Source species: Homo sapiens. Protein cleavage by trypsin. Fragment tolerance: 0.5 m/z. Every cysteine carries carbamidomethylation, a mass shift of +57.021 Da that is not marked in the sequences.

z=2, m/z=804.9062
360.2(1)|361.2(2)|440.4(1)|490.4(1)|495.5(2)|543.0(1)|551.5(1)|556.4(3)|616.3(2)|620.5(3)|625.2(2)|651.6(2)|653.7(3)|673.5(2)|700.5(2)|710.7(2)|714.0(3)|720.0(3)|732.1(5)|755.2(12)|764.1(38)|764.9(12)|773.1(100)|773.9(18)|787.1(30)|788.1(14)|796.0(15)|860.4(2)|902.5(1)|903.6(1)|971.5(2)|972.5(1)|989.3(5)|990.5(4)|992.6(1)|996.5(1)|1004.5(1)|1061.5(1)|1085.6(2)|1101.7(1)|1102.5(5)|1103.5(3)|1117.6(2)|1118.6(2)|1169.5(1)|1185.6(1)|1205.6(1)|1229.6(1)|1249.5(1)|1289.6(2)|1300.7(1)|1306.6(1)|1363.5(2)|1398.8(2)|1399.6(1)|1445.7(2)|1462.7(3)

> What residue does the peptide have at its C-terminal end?
Residue: lysine (K).

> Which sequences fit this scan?
[Acetyl]-QLREYQELM[Oxidation]NVK
Estimated confidence: high

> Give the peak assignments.
b7^2+ at 495.5; y5 at 620.5; y11^2+ at 720.0; precursor-H2O^2+ at 796.0; b7 at 989.3; b8 at 1102.5; b8 13C at 1103.5; b11 at 1462.7

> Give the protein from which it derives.
Keratin, type II cytoskeletal 8 (KRT8, P05787), residues 370 to 381.

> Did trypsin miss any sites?
Cleavage was missed after R3, for a total of 1.